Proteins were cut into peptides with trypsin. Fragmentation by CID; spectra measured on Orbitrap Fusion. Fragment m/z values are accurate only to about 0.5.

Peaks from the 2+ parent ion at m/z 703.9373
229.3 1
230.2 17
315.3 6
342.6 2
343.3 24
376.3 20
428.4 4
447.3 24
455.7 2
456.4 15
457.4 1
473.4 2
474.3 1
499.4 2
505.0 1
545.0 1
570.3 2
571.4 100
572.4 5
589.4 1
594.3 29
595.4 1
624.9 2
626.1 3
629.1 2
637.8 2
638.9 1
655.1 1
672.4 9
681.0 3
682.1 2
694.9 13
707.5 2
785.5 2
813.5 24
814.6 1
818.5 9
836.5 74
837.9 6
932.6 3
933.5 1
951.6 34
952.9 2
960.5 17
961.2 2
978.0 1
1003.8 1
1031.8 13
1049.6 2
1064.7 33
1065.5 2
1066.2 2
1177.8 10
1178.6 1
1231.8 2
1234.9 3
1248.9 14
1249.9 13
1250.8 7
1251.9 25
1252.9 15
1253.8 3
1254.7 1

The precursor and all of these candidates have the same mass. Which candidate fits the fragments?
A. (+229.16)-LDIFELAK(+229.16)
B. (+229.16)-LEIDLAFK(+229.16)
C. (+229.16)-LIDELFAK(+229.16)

(+229.16)-LIDELFAK(+229.16), choice C.

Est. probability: 99%
Peaks accounted for: 315.3 = a1, 343.3 = b1, 376.3 = y1, 428.4 = a2, 447.3 = y2, 456.4 = b2, 457.4 = b2 isotope, 571.4 = b3, 572.4 = b3 isotope, 594.3 = y3, 595.4 = y3 isotope, 672.4 = a4, 694.9 = precursor-H2O^2, 707.5 = y4, 785.5 = a5, 813.5 = b5, 814.6 = b5 isotope, 818.5 = y5-H2O, 836.5 = y5, 932.6 = a6, 951.6 = y6, 960.5 = b6, 1031.8 = b7, 1064.7 = y7, 1065.5 = y7 isotope